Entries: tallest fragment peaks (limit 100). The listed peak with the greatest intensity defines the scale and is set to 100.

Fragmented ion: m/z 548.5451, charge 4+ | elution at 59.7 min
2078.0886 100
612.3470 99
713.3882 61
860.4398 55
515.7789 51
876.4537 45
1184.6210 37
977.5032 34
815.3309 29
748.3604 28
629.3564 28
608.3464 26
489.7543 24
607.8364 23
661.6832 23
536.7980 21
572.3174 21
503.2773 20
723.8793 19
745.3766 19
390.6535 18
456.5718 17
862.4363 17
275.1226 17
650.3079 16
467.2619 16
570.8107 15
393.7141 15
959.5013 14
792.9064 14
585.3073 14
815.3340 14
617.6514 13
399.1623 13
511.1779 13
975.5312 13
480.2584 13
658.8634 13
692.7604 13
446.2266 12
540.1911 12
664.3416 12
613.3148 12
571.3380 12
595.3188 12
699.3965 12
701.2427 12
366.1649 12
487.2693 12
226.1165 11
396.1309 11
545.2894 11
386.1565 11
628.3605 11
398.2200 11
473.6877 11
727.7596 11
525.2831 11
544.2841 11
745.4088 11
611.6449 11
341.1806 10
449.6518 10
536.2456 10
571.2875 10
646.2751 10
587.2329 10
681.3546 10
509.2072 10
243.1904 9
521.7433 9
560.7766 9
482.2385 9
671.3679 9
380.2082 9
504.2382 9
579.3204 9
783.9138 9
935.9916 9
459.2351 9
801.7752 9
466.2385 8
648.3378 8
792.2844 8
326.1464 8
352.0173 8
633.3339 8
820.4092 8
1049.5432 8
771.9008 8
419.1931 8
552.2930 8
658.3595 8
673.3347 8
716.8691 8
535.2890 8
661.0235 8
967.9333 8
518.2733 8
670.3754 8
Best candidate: LPLFHHLDVAATYTPRPDK [0.99]
Calculated mass: 2190.1586 Da
Precursor error: -3.3 ppm
Share of listed intensity explained: 40%
Bonds covered: 11 of 18
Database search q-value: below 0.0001
Precursor neutral mass: 2190.151 Da
Stretches of unproven order: L3-H5, L7-D8, P15-K19
Peaks accounted for:
- y3-18, 341.1806
- TYT internal, 366.1649
- LFH internal, 398.2200
- PRPD internal, 466.2385
- y8-18^2+, 480.2584
- b8^2+, 487.2693
- y9-18^2+, 515.7789
- YTPR internal, 518.2733
- b9^2+, 536.7980
- precursor-17^4+, 544.2841
- b10^2+, 572.3174
- y5-17, 595.3188
- b11^2+, 607.8364
- b5, 608.3464
- y5, 612.3470
- b12^2+, 658.3595
- b12^2+ M+1, 658.8634
- y17^3+, 661.0235
- y6, 713.3882
- y13^2+, 723.8793
- b6, 745.4088
- y7, 876.4537
- y8-18, 959.5013
- y8, 977.5032
- y18, 2078.0886

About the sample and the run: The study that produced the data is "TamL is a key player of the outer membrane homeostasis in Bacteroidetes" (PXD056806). Sample: Flavobacterium johnsoniae. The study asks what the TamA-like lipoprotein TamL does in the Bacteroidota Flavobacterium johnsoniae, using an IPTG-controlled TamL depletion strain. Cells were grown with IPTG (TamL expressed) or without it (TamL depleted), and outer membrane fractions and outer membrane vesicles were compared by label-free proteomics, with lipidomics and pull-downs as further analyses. Experimental condition: medium: CYE medium. The enzyme used for digestion was trypsin. Data acquired on timsTOF Pro.